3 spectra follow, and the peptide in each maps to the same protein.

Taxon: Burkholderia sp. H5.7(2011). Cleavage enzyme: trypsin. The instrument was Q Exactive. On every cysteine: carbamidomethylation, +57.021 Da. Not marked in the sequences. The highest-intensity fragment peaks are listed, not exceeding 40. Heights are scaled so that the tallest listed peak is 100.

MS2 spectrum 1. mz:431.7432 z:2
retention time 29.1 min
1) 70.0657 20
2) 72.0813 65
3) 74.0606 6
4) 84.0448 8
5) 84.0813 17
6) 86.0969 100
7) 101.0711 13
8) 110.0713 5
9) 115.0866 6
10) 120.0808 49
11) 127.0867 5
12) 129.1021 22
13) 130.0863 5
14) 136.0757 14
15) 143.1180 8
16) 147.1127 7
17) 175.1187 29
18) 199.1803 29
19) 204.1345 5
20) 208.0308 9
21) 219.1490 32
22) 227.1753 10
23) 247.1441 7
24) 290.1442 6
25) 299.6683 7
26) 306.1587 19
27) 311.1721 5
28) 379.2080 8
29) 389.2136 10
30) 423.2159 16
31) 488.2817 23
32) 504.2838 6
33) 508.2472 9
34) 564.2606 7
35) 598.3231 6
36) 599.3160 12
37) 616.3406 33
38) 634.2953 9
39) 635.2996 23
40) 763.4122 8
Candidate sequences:
- VFQVVDR (firm, 99%)
Interpreted peaks:
  72.0813 imm V
  84.0448 imm Q-NH3
  101.0711 imm Q
  120.0808 imm F
  175.1187 y_1
  219.1490 a_2
  247.1441 b_2
  290.1442 y_2
  299.6683 y_5-H2O 2+
  389.2136 y_3
  488.2817 y_4
  599.3160 y_5-NH3
  616.3406 y_5
  763.4122 y_6

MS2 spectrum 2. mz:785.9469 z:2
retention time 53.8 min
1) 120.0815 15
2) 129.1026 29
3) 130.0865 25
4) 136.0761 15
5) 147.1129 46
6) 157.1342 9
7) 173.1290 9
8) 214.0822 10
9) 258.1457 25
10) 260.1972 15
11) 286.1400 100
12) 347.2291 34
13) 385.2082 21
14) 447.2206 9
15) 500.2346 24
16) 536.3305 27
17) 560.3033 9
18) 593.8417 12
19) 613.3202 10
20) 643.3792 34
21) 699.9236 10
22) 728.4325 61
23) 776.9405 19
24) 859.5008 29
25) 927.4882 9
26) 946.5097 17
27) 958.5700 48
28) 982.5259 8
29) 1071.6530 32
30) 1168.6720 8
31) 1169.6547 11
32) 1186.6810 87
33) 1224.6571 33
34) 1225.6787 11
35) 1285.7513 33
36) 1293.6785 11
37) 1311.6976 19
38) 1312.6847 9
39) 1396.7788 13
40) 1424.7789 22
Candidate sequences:
- DGLVDIVNRLESLK (firm, 99%)
Interpreted peaks:
  129.1026 y_1-H2O
  130.0865 y_1-NH3
  147.1129 y_1
  258.1457 a_3
  260.1972 y_2
  286.1400 b_3
  347.2291 y_3
  385.2082 b_4
  500.2346 b_5
  536.3305 y_9 2+
  593.8417 y_10 2+
  613.3202 b_6
  643.3792 y_11 2+
  699.9236 y_12 2+
  728.4325 y_13 2+
  776.9405 precursor-H2O 2+
  859.5008 y_7
  958.5700 y_8
  982.5259 b_9
  1071.6530 y_9
  1168.6720 y_10-H2O
  1169.6547 y_10-NH3
  1186.6810 y_10
  1224.6571 b_11
  1285.7513 y_11
  1293.6785 b_12-H2O
  1311.6976 b_12
  1396.7788 a_13
  1424.7789 b_13

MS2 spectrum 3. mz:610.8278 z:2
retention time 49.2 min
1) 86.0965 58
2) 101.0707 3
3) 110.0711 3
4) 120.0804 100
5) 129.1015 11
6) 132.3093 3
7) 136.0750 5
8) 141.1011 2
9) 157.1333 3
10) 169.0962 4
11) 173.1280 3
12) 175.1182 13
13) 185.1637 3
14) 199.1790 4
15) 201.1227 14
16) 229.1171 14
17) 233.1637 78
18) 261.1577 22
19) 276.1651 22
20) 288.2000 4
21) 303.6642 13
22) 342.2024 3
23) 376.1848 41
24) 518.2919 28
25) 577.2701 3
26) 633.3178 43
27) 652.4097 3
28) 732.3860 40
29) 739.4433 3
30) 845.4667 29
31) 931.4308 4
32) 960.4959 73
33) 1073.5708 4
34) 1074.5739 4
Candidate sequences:
- FLDLVDLETR (firm, 99%)
Interpreted peaks:
  86.0965 imm L/I
  120.0804 imm F
  175.1182 y_1
  201.1227 LD-CO internal
  229.1171 LD internal
  233.1637 a_2
  261.1577 b_2
  276.1651 y_2
  342.2024 LDL internal
  376.1848 b_3
  518.2919 y_4
  633.3178 y_5
  732.3860 y_6
  845.4667 y_7
  960.4959 y_8
  1073.5708 y_9
  1074.5739 y_9 13C

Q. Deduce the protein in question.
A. Uncharacterized protein (C5615_17885, A0A2S8IQJ2, Burkholderia cepacia).

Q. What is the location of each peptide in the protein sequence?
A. FLDLVDLETR (10-19), DGLVDIVNRLESLK (22-35), VFQVVDR (287-293).

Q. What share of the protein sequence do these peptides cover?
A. Of the 599 residues in the protein, the peptides cover 31, or 5%.